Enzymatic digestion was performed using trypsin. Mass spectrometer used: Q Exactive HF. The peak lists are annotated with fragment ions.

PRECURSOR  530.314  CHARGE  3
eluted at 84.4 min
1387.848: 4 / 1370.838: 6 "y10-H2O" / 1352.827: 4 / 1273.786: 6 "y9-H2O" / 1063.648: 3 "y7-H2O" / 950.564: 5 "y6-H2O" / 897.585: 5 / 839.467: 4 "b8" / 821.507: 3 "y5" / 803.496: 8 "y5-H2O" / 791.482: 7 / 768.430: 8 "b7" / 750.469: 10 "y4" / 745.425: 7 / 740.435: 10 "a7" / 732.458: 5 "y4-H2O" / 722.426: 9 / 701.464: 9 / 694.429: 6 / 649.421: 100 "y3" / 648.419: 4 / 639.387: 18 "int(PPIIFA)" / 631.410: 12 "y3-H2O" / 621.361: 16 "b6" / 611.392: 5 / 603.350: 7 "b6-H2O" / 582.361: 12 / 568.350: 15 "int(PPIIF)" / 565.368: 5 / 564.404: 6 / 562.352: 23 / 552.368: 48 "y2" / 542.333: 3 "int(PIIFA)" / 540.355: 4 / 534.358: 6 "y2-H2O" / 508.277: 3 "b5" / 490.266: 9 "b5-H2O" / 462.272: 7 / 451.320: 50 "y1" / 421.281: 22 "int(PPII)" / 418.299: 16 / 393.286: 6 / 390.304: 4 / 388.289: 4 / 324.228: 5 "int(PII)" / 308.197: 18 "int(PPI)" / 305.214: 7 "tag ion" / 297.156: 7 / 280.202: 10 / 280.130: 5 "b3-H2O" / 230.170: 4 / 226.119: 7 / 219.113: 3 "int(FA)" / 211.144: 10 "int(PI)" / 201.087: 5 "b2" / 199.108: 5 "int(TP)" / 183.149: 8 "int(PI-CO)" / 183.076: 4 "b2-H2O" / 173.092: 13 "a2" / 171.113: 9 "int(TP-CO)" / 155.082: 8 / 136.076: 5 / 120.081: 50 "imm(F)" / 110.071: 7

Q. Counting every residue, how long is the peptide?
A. 12 residues long.

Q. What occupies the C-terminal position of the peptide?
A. Lysine, symbol K.

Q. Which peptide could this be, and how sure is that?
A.
  EAPPIIFATPTK[+304.2071] 99%

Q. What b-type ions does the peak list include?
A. b2, b5, b6, b7 and b8.

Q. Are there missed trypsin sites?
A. None.